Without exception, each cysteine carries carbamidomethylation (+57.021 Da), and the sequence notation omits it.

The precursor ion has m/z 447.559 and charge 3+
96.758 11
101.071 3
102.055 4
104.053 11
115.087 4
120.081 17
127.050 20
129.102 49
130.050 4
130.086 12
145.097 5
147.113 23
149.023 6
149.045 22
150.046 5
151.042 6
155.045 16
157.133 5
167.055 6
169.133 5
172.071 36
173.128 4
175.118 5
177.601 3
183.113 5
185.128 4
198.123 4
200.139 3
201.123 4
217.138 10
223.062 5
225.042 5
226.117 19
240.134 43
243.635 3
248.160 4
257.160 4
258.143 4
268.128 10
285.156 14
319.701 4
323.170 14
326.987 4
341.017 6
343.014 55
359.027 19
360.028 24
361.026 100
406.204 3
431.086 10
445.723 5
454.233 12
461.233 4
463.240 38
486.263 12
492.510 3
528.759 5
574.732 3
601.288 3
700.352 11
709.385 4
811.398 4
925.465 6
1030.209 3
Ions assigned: 147.113 -> y1 +K | 248.160 -> y2 +T | 486.263 -> y4 +HT | 243.635 -> y4++ | 601.288 -> y5 +D | 700.352 -> y6 +V | 925.465 -> y8 +PQ | 463.240 -> y8++ | 528.759 -> y9++ +M | 172.071 -> b2 +GN | 285.156 -> b3 +I | 129.102 -> y1-H2O | 130.086 -> y1-NH3 | 811.398 -> y7-NH3 | 406.204 -> y7-NH3++ | 454.233 -> y8-H2O++ | 155.045 -> b2-NH3 | 268.128 -> b3-NH3 | 257.160 -> a3 | 101.071 -> imm(Q) | 104.053 -> imm(M)
Sequence: GNIMPQVDHTTK - 99%
Mods: none
Chemical formula: C56H93N17O19S
Calculated mass: 1339.6554 Da
Explained intensity: 36%
Cleavages seen: 8 of 11
Protein: MAM domain-containing protein (TRIADDRAFT_64188, B3S5U0)
Position in protein: 1094-1105
Order not fixed by the main ion series: G1-N2, P5-Q6, H9-T10

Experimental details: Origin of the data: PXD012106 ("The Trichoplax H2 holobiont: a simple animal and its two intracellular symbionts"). Species: Trichoplax sp. H2. Metaproteomics of whole Trichoplax H2 animals hosting two intracellular bacterial symbionts. Pooled samples of 10 or 30 individuals were analysed to characterise symbiont physiology. No experimental contrast between conditions is designed. Sample conditions: material: whole animals. Protease used: trypsin. How were the spectra acquired? On Q Exactive, using HCD.